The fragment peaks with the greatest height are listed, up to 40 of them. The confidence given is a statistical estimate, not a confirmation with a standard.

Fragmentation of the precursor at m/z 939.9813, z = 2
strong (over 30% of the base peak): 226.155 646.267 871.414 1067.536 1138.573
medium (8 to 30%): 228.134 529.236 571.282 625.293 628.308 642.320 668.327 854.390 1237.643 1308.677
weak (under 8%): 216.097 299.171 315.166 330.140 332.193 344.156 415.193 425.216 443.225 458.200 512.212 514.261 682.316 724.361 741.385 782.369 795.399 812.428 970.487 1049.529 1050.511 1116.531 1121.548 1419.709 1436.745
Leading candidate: INSQQAVAPVPKPSEENA (0.99)
Bond coverage: 10 of 17
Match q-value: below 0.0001
Protein match: Protein kinase domain containing protein (EHI_121880, C4M5D4)
Position in protein: 365-382
Organism: Entamoeba histolytica
Ion assignments: internal SQ = 216.10; internal PK = 226.16; b(2)+ = 228.13; internal QAV = 299.17; b(3)+ = 315.17; internal NSQ = 330.14; internal SQQ = 344.16; internal SQQA = 415.19; b(4)-H2O+ = 425.22; b(4)+ = 443.23; internal NSQQ = 458.20; b(5)+ = 571.28; b(6)-NH3+ = 625.29; b(6)+ = 642.32; y(6)+ = 646.27; internal PKPSEE = 668.33; b(7)-NH3+ = 724.36; b(7)+ = 741.39; b(8)-NH3+ = 795.40; b(8)+ = 812.43; y(8)-NH3+ = 854.39; y(8)+ = 871.41; y(9)+ = 970.49; y(10)-H2O+ = 1049.53; y(10)-NH3+ = 1050.51; y(10)+ = 1067.54; y(11)-NH3+ = 1121.55; y(11)+ = 1138.57; y(12)+ = 1237.64; y(13)+ = 1308.68; y(14)-NH3+ = 1419.71; y(14)+ = 1436.75

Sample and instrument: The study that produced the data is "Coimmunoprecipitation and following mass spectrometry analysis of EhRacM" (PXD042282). The specimen is from Entamoeba histolytica HM-1:IMSS. Recorded for this sample: strain: HM-1:IMSS; material: trophozoites; genotype: empty vector (pEhEx-HA mock); treatment: DSP crosslinking; medium: BIS medium; extract: anti-HA co-immunoprecipitation eluate. Digestion of the proteins employed trypsin. Tandem mass spectra were obtained on Orbitrap Fusion Lumos.